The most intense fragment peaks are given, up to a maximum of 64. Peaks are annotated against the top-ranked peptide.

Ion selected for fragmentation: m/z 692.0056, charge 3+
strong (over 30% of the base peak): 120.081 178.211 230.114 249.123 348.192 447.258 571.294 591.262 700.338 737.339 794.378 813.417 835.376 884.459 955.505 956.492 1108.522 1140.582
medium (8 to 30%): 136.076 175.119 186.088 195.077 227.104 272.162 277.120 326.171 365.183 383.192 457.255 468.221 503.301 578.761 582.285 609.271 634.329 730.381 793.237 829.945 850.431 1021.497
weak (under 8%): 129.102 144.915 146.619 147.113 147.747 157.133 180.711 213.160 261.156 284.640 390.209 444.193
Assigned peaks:
120.081  imm F
175.119  y1
186.088  internal-GQ
227.104  internal-PE
230.114  b2
249.123  internal-TF
326.171  internal-PEV
383.192  internal-PEVG
444.193  b4-H2O
457.255  y4
571.294  y5
582.285  internal-PEVGQA
591.262  b5-H2O
609.271  b5
700.338  y6
813.417  y7
835.376  b7
884.459  y8
955.505  y9
1140.582  y11
Plausible peptides: {"TQMTFPEVGQAALENGPQR": 0.99}
Molecular formula: C88H140N26O30S; Calculated mass: 2072.9949 Da; Precursor mass error: +0.0 ppm; Explained intensity: 54%; Backbone bonds with an ion: 11 of 18; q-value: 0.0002; Measured neutral mass: 2072.995 Da; Residues the ladder does not order: T1-Q2, M3-F5, P6-E7, G9-Q10, G16-Q18

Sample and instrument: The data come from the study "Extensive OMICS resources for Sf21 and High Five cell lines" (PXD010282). Species listed for the study: Spodoptera frugiperda and Trichoplusia ni. The sample: strain: High Five; material: cells; extract: tryptic peptides, high pH reversed-phase prefractionated; method: MaxQuant Andromeda peak list, HCD FTMS. The sample was digested using trypsin. Peaks come from MaxQuant's processed lists, in which most multiply charged fragments are given as 1+.